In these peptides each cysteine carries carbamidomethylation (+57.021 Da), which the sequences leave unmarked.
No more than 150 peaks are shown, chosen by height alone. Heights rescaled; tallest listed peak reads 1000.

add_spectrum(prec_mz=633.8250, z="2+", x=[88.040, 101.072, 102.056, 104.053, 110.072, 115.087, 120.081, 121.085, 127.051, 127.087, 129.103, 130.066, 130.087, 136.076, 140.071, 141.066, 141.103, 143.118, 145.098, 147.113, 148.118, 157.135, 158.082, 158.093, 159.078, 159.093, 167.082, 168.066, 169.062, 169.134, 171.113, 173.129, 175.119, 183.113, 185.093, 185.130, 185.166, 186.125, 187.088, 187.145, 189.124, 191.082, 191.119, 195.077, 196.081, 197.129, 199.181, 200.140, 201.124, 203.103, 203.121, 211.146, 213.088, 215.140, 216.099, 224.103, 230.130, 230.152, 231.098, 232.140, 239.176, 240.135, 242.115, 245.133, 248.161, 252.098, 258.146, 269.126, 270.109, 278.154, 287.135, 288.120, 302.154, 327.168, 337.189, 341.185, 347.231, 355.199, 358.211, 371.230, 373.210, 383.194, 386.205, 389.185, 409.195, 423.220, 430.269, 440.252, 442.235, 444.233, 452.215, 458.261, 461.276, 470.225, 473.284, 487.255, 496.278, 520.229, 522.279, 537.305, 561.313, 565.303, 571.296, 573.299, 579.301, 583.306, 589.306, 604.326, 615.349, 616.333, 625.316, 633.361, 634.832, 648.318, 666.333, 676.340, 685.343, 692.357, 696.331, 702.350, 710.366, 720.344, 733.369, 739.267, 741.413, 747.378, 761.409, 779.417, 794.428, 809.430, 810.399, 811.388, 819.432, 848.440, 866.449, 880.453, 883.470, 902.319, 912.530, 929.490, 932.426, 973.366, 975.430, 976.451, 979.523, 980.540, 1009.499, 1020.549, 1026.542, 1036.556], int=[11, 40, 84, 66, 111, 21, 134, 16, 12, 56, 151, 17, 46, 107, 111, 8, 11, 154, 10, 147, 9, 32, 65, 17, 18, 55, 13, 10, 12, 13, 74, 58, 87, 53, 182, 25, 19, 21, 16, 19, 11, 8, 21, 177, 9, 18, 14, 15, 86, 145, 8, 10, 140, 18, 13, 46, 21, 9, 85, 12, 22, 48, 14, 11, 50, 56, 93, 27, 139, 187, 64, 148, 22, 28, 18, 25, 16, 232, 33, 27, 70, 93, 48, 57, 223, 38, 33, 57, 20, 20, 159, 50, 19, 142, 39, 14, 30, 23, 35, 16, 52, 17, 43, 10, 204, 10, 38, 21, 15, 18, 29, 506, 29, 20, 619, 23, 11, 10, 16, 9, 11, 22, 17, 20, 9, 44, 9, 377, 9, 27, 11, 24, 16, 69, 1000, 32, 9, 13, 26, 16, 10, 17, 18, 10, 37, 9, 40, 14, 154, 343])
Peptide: ETGLSLSGLMMK
Estimated confidence: 0.99
Calculated mass: 1265.6359 Da; Precursor mass error: -0.4 ppm; Share of listed intensity explained: 55%; Bond coverage: 10 of 11; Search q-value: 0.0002; Precursor neutral mass: 1265.635 Da; Order taken from the database: E1-T2
Peak identities:
102.056	a1
104.053	Imm-M
129.103	y1-H2O
130.087	y1-NH3
141.066	int(TG-H2O)
143.118	int(GL-CO)
147.113	y1
148.118	y1+i
159.078	int(TG)
171.113	int(GL)
173.129	int(LS-CO)
183.113	int(LS-H2O)
201.124	int(LS)
203.103	a2
213.088	b2-H2O
231.098	b2
240.135	int(GLS-H2O)
245.133	int(LM)
258.146	int(GLS)
270.109	b3-H2O
278.154	y2
288.120	b3
302.154	int(GLM)
371.230	int(GLSL)
383.194	b4-H2O
389.185	int(SGLM)
409.195	y3
470.225	b5-H2O
522.279	y4
579.301	y5
583.306	b6-H2O
625.316	precursor-NH3^2
648.318	y6-H2O
666.333	y6
761.409	y7-H2O
779.417	y7
848.440	y8-H2O
866.449	y8
1036.556	y10

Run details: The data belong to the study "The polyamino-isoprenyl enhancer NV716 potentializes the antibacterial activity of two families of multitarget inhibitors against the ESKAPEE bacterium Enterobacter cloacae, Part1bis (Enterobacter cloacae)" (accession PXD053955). The sample analysed here came from Enterobacter cloacae. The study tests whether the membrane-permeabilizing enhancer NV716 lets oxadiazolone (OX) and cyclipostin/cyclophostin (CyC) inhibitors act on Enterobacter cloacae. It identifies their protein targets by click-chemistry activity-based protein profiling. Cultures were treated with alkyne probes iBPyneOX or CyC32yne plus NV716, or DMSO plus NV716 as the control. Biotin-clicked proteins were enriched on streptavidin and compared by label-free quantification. The digest was prepared with trypsin. Measurements were performed with Q Exactive Plus as the instrument. Multiply charged fragments may be listed at their singly charged m/z, since the data were charge-deconvoluted.